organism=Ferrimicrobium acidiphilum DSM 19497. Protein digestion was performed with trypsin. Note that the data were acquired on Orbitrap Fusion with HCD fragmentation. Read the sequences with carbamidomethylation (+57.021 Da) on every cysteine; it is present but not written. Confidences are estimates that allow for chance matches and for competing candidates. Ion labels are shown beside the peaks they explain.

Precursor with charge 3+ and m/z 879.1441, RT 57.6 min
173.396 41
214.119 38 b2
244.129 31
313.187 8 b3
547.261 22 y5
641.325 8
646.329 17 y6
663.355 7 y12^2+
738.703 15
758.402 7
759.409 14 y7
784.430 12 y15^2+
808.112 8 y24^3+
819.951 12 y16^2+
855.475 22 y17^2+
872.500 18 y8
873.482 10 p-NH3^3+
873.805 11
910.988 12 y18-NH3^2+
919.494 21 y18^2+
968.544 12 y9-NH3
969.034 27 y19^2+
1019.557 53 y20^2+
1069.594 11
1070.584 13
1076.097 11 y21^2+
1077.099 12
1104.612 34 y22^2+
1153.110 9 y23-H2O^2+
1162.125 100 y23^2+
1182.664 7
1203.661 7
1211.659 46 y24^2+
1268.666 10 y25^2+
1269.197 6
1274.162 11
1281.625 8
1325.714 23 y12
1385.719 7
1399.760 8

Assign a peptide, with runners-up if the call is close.
VNVN(deam)GLTVQAAGGKPENILLVGNNSR
Est. probability: 0.99
Other candidates: none close